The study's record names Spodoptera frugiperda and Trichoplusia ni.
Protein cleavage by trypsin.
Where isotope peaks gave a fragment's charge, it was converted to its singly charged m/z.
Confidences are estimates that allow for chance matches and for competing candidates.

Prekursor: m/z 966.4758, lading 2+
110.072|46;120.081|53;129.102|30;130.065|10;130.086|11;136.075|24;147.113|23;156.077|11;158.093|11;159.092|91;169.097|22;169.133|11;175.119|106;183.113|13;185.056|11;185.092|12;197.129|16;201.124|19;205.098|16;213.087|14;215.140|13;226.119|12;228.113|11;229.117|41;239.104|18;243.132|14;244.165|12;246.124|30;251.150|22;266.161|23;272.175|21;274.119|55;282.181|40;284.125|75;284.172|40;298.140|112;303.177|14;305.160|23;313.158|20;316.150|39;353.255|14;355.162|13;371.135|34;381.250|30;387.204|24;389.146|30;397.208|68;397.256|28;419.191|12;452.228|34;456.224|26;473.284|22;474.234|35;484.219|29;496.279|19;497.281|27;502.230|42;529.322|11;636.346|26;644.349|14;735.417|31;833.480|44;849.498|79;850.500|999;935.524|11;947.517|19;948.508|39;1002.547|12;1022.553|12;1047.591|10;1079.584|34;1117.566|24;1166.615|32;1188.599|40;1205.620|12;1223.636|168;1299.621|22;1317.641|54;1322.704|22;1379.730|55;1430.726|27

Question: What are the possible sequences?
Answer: LDSWLEADNYTNILHK - 99%

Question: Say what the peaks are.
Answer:
298.140 b3-18
159.092 imm. W
1317.641 y11
110.072 imm. H
502.230 b4
229.117 b2
284.172 y2
1188.599 y10
316.150 b3
474.234 a4
371.135 int. DSW-18
389.146 int. DSW
129.102 y1-18
484.219 b4-18
397.256 y3
1430.726 y12
387.204 int. SWL
136.075 imm. Y
1117.566 y9
266.161 y2-18
147.113 y1
201.124 a2
130.086 y1-17

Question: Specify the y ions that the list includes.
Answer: y1, y2, y3, y9, y10, y11 and y12.